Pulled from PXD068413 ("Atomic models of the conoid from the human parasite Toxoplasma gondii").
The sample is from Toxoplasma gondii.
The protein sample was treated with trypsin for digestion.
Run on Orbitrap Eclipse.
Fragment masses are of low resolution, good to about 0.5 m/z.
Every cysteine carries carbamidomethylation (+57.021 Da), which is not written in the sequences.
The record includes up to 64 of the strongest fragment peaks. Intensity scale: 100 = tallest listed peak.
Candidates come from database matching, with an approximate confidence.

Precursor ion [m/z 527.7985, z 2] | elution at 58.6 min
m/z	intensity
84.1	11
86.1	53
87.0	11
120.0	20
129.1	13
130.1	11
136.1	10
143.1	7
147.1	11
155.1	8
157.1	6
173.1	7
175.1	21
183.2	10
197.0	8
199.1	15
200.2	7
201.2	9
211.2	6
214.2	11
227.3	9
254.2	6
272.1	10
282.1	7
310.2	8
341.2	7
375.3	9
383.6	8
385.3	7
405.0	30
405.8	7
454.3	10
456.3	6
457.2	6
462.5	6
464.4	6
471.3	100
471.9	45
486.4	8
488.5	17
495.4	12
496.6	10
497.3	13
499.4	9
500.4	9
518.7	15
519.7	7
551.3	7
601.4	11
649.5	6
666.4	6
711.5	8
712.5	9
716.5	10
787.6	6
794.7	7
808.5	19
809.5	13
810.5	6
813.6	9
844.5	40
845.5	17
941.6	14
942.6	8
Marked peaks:
ion	m/z
y(1)	175.1
y(3)	375.3
y(5)	601.4
y(6)	716.5
y(7)	787.6
y(8)	844.5
y(9)	941.6
b(2)	211.2
b(5)	454.3
y(1)-H2O	157.1
y(7)-H2O(2+)	385.3
a(2)	183.2
y(9)(2+) or y(4)-NH3	471.3
prec-H2O(2+)	518.7
y(8) M+1	845.5
y(9) M+1	942.6
Assignment: LPGADLLAER
Confidence: secure, 99%
Chemical formula: C46H79N13O15 | Calculated mass: 1053.5819 Da | Precursor mass error: +0.6 ppm | Bond coverage: 7 of 9 | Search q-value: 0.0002 | From protein: Serine/threonine-protein kinase WNG2 (ROP34, A0A7J6K7I9) | Organism: Toxoplasma gondii | Observed mass: 1053.582 Da | Stretches of unproven order: A8-E9